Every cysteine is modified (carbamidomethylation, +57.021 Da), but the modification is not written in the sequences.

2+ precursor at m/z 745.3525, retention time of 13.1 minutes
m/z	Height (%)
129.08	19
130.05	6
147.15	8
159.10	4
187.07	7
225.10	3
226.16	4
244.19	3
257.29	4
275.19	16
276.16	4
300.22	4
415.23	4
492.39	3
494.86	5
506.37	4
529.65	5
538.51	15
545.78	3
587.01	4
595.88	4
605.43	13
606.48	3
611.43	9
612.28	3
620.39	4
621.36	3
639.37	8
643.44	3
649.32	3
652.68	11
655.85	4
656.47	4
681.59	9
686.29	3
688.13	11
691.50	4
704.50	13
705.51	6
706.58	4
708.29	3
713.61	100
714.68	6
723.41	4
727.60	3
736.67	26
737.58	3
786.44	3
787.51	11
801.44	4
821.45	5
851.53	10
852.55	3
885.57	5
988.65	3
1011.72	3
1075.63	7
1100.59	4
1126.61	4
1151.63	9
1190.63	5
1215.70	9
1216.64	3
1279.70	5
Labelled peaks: y1+ = 147.15 | y2+ = 275.19 | y6+ = 605.43 | y7+ = 704.50 | y8+ = 851.53 | y9+ = 988.65 | y9++ = 494.86 | y10+ = 1075.63 | y10++ = 538.51 | y11+ = 1190.63 | y11++ = 595.88 | y12++ = 652.68 | y13++ = 688.13 | b2+ = 187.07 | b3+ = 300.22 | b4+ = 415.23 | b6+ = 639.37 | b7+ = 786.44 | b8+ = 885.57 | b11+ = 1100.59 | b12+ = 1215.70 | y2-H2O+ = 257.29 | a2+ = 159.10 | a6+ = 611.43 | precursor-H2O++ = 736.67 | y6+ isotope = 606.48 | y7+ isotope = 705.51 | y8+ isotope = 852.55 | b12+ isotope = 1216.64
Candidates, best first: {"DALDSHM(+15.99)VGGTDKK": "99%"}
Modifications: oxidation on M7 | Error: +1.7 ppm | Intensity explained: 46% | Order not fixed by the main ion series: G9-T11

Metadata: The sample under study is from Toxoplasma gondii. The digest was prepared with trypsin. For these measurements the instrument was Orbitrap Eclipse. Fragment m/z values are accurate only to about 0.5.